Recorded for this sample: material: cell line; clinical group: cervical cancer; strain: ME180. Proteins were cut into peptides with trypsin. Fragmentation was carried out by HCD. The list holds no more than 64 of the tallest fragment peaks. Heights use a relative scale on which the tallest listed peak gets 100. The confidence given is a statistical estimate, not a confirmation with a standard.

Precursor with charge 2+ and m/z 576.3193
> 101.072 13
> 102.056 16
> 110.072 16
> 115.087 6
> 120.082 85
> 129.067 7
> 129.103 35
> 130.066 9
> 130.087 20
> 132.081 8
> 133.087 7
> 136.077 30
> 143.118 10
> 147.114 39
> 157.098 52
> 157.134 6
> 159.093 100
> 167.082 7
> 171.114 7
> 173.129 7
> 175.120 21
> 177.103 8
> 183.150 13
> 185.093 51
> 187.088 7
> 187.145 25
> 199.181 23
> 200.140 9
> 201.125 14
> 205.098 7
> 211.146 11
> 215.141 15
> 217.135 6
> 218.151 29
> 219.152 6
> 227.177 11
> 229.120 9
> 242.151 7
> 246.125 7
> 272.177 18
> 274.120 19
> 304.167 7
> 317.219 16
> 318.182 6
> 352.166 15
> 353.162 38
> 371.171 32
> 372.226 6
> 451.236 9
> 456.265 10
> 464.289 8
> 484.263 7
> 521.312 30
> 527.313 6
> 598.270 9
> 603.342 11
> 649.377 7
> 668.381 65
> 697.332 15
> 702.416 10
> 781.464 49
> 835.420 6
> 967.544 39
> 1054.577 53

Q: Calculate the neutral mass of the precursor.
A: Computed: 1150.624 Da. Method: (m/z − 1.00728) × 2.

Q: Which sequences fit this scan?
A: PSWIFGFVAK
Confidence: 99%
Alternative assignments: -

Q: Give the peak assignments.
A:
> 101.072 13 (?)
> 102.056 16 (?)
> 110.072 16 (?)
> 115.087 6 (?)
> 120.082 85 (Imm-F)
> 129.067 7 (?)
> 129.103 35 (y1-H2O)
> 130.066 9 (?)
> 130.087 20 (y1-NH3)
> 132.081 8 (?)
> 133.087 7 (?)
> 136.077 30 (?)
> 143.118 10 (int(VA-CO))
> 147.114 39 (y1)
> 157.098 52 (a2)
> 157.134 6 (?)
> 159.093 100 (Imm-W)
> 167.082 7 (b2-H2O)
> 171.114 7 (int(VA))
> 173.129 7 (?)
> 175.120 21 (?)
> 177.103 8 (int(FG-CO))
> 183.150 13 (?)
> 185.093 51 (b2)
> 187.088 7 (?)
> 187.145 25 (?)
> 199.181 23 (?)
> 200.140 9 (y2-H2O)
> 201.125 14 (y2-NH3)
> 205.098 7 (int(FG))
> 211.146 11 (?)
> 215.141 15 (?)
> 217.135 6 (?)
> 218.151 29 (y2)
> 219.152 6 (?)
> 227.177 11 (?)
> 229.120 9 (?)
> 242.151 7 (?)
> 246.125 7 (int(SW-CO))
> 272.177 18 (?)
> 274.120 19 (int(SW))
> 304.167 7 (int(GFV))
> 317.219 16 (y3)
> 318.182 6 (int(IFG))
> 352.166 15 (int(FGF))
> 353.162 38 (b3-H2O)
> 371.171 32 (b3)
> 372.226 6 (?)
> 451.236 9 (int(FGFV))
> 456.265 10 (a4)
> 464.289 8 (y4)
> 484.263 7 (b4)
> 521.312 30 (y5)
> 527.313 6 (?)
> 598.270 9 (?)
> 603.342 11 (?)
> 649.377 7 (?)
> 668.381 65 (y6)
> 697.332 15 (?)
> 702.416 10 (?)
> 781.464 49 (y7)
> 835.420 6 (b7)
> 967.544 39 (y8)
> 1054.577 53 (y9)

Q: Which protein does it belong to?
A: Tensin-4 (TNS4, Q8IZW8), residues 667 to 676.

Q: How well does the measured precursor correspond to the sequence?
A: The calculated m/z comes out at 576.3160, for an error of +5.7 ppm.